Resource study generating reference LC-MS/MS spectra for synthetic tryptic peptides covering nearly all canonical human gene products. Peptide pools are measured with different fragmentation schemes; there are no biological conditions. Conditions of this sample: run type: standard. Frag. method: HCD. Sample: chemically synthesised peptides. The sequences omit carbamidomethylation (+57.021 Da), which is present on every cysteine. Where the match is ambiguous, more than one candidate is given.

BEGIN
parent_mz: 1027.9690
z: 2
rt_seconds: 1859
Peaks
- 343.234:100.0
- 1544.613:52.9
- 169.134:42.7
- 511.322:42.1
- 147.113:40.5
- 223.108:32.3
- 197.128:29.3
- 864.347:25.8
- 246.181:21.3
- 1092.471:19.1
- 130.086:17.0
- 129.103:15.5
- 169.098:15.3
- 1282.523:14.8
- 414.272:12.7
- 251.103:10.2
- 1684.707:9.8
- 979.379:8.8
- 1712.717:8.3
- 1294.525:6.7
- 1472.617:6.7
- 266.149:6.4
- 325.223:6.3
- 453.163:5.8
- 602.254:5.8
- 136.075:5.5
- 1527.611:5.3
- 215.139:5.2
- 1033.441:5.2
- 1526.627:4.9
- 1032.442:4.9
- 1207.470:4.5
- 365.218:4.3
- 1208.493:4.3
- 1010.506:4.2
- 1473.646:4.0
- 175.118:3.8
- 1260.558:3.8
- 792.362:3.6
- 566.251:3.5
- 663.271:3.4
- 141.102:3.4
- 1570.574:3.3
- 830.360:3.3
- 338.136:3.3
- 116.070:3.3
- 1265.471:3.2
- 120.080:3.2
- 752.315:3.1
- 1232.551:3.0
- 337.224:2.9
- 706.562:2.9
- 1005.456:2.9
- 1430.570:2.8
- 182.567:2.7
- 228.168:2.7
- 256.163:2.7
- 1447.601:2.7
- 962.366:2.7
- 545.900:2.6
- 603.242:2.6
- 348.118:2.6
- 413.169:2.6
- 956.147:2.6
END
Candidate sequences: {"SYSDLDSNREDFDPAPVK": "99%"}
Modifications: none
Calculated monoisotopic mass: 2053.9229 Da
Matched intensity: 77%
Measured neutral mass: 2053.923 Da
Peak annotations: Imm-F 120.080, y1-H2O 129.103, y1-NH3 130.086, Imm-Y 136.075, internal-PA-CO 141.102, y1 147.113, internal-PA 169.098, internal-PV-CO 169.134, internal-PV 197.128, a2 223.108, y2 246.181, b2 251.103, internal-PAP 266.149, y3-H2O 325.223, b3 338.136, y3 343.234, internal-PAPV 365.218, y4 414.272, b4 453.163, y5 511.322, b5 566.251, b6-H2O 663.271, b8-H2O 864.347, b11 1282.523, b13 1544.613, a15 1684.707, b15 1712.717